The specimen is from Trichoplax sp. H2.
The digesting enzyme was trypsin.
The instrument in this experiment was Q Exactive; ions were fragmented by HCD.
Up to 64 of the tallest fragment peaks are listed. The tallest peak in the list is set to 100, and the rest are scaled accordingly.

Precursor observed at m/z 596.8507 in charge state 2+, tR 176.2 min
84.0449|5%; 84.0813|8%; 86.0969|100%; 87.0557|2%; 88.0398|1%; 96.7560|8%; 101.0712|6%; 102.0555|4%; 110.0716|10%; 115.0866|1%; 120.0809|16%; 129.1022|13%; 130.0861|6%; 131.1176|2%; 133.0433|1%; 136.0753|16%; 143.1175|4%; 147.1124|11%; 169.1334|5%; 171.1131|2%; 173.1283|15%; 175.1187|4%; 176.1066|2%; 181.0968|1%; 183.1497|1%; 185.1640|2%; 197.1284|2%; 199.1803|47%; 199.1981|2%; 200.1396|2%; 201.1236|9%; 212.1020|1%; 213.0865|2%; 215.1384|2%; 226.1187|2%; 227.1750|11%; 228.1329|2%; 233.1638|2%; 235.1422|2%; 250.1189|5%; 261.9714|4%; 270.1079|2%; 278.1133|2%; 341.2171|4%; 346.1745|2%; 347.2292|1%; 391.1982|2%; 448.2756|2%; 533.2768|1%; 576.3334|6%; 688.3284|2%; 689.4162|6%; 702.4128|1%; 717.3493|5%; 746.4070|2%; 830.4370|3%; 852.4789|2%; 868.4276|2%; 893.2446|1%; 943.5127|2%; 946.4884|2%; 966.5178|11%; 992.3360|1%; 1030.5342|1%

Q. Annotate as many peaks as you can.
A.
  147.11 y1
  347.23 y3
  448.28 y4
  576.33 y5
  689.42 y6
  852.48 y7
  966.52 y8
  227.18 b2
  341.22 b3
  129.10 y1-H2O
  130.09 y1-NH3
  199.18 a2
  173.13 int. SL-CO
  200.14 int. IN-CO
  201.12 int. SL
  228.13 int. IN
  250.12 int. NY-CO
  278.11 int. NY
  391.20 int. INY
  84.04 immonium Q-NH3
  84.08 immonium K-NH3
  86.10 immonium L/I
  87.06 immonium N
  101.07 immonium Q
  136.08 immonium Y

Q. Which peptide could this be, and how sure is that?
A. LINYIQTSLK (0.99)

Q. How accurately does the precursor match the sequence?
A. With a calculated m/z of 596.8504, the error comes to +0.4 ppm.

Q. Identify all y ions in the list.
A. y1, y3, y4, y5, y6, y7 and y8.

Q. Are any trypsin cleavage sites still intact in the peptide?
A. None present.